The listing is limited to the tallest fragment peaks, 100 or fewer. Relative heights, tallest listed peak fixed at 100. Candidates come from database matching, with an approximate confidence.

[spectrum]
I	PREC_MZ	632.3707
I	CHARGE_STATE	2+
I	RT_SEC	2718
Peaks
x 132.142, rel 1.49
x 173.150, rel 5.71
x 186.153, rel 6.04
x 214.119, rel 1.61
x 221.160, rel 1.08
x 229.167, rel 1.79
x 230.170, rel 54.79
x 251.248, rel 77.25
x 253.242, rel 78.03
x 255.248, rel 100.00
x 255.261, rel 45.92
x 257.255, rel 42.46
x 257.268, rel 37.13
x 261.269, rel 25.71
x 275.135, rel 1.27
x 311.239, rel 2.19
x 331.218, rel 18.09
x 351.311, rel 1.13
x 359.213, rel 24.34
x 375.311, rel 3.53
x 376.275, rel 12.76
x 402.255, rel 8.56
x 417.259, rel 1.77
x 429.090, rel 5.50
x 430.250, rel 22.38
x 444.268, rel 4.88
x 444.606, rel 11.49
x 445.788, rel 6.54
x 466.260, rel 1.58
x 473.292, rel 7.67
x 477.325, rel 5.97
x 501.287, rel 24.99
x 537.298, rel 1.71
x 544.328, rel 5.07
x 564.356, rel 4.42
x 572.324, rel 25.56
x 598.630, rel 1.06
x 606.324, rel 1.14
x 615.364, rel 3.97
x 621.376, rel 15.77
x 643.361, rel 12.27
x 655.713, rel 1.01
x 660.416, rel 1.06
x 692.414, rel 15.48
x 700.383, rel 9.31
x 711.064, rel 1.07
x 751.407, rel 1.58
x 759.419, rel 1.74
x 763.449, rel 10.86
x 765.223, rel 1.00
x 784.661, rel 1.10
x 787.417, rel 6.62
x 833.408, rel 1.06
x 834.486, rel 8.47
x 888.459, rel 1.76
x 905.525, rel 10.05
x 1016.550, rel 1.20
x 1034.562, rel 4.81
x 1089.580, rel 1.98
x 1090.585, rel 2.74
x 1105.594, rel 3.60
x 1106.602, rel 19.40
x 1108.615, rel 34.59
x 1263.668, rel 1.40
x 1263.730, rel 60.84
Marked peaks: y1 = 376.275, y2 = 477.325, y3 = 564.356, y4 = 621.376, y5 = 692.414, y6 = 763.449, y7 = 834.486, y8 = 905.525, b1 = 359.213, b2 = 430.250, b3 = 501.287, b4 = 572.324, b5 = 643.361, b6 = 700.383, b7 = 787.417, b8 = 888.459, a1 = 331.218, a2 = 402.255, a3 = 473.292, a4 = 544.328, a5 = 615.364, a7 = 759.419, parent = 1263.730, internal-AAA = 214.119, intact tag = 230.170
Putative IDs:
* [+229.1629]-EAAAAGSTK[+229.1629] (prob. 99%)
PTMs: a TMT 6/10/11-plex tag on the N-terminus and a TMT 6/10/11-plex tag on K9
Monoisotopic mass: 1262.7236 Da
Intensity explained: 41%
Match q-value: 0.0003
Protein's organism: Cyprinodon variegatus
Residues whose order the peaks leave open: none

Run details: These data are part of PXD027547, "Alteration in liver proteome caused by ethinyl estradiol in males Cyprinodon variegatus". In terms of species, the sample is from Cyprinodon variegatus. Liver proteins extracted in urea/thiourea/CHAPS by sonication, acetone precipitated, trypsin digested, TMT10-plex labelled, pooled, high-pH reversed-phase fractionated into 8 fractions; nanoLC (EASY-nLC) ESI-MS/MS on LTQ Orbitrap Elite. Recorded for this sample: run type: fraction series; material: liver; sex: male; TMT mix: 5 ethinyl estradiol 100 ng/L pools and 5 solvent control (DMSO) pools; time: 7 days exposure. Digestion: trypsin. Measurements were performed with LTQ Orbitrap Elite as the instrument.